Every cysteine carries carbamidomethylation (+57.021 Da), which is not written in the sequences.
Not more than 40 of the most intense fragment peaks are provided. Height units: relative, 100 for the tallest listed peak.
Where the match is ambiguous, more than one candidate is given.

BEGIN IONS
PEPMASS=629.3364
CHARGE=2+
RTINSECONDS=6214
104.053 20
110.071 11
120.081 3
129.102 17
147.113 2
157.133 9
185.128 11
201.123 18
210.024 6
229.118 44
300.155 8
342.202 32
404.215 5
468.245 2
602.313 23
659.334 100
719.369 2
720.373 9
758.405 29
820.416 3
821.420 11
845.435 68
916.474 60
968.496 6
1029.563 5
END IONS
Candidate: LDIASVGPTGAEK
Estimated confidence: 99%
Lower-ranked matches: none in contention
Formula: C54H92N14O20 | Theoretical neutral mass: 1256.6612 Da | Precursor error: -2.4 ppm | Matched intensity: 86% | Protein match: DNA ligase (ligA, Q88F25) | Species: Pseudomonas putida | Residues whose order the peaks leave open: L1-D2, P8-T9, G10-E12
Peak assignments:
* 147.113 = y1
* 404.215 = y4
* 602.313 = y6
* 659.334 = y7
* 758.405 = y8
* 845.435 = y9
* 916.474 = y10
* 1029.563 = y11
* 229.118 = b2
* 342.202 = b3
* 129.102 = y1-H2O
* 201.123 = a2
* 157.133 = int. IA-CO
* 185.128 = int. IA
* 300.155 = int. DIA

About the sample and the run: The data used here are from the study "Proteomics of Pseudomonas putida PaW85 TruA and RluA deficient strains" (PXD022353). Species sampled: Pseudomonas putida KT2440. Recorded for this sample: strain: PaW85 (KT2440 isogenic); material: whole cells; genotype: truA deletion; medium: M9 glucose + casamino acids; time: mid-log phase. Cleaved with trypsin. The mass spectrometer was LTQ Orbitrap XL.